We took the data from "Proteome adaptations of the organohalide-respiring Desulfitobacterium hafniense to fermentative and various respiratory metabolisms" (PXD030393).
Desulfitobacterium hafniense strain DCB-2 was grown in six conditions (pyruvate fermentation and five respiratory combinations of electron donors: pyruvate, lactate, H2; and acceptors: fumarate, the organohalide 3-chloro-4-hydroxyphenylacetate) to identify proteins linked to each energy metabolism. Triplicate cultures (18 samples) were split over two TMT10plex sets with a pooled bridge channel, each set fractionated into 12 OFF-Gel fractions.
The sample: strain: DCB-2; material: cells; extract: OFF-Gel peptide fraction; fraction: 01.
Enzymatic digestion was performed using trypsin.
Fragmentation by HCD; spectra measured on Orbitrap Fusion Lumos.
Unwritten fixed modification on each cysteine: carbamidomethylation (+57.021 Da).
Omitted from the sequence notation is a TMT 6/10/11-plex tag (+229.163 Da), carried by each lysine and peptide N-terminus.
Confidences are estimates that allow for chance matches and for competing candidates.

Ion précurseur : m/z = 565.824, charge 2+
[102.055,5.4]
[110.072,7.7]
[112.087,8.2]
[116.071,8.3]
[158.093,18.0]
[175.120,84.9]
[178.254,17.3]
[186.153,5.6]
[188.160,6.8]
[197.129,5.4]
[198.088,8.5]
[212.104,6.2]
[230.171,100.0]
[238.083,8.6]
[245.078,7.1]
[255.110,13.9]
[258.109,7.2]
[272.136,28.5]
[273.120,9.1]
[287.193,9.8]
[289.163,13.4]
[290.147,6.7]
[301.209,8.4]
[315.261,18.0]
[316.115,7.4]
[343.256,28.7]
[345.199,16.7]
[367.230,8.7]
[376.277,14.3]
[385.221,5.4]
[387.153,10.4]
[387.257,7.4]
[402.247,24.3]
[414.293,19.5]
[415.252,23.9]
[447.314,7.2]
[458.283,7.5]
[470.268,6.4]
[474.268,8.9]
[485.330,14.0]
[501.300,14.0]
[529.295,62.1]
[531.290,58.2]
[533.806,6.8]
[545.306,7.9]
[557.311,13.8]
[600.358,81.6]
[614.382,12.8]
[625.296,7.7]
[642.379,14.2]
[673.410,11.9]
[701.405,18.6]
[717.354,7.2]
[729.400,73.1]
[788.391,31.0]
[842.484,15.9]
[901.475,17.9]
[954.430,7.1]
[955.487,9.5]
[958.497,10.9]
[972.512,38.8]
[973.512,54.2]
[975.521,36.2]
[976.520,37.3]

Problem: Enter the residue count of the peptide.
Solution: 8 amino acid residues.

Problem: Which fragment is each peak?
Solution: {"102.055": "Imm-E", "112.087": "Imm-R-NH3", "158.093": "y1-NH3", "175.120": "y1", "230.171": "whole tag", "245.078": "internal-DE", "258.109": "internal-AAD", "272.136": "y2-NH3", "289.163": "y2", "315.261": "a1", "316.115": "internal-ADE", "343.256": "b1", "385.221": "y3-NH3", "387.153": "internal-AADE", "402.247": "y3", "414.293": "b2", "485.330": "b3", "531.290": "y4", "557.311": "precursor-NH3^2+", "600.358": "b4", "701.405": "a5", "717.354": "y6", "729.400": "b5", "788.391": "y7", "842.484": "b6"}

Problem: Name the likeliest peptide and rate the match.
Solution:
1. LAADEINR	0.99

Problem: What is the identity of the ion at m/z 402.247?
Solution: m/z 402.247 = y3; the last 3 residues (INR), charge 1+.

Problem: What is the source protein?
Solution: histidine kinase (Dhaf_3980, B8FSX7), residues 287 to 294.

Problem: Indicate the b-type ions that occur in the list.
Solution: b1, b2, b3, b4, b5 and b6.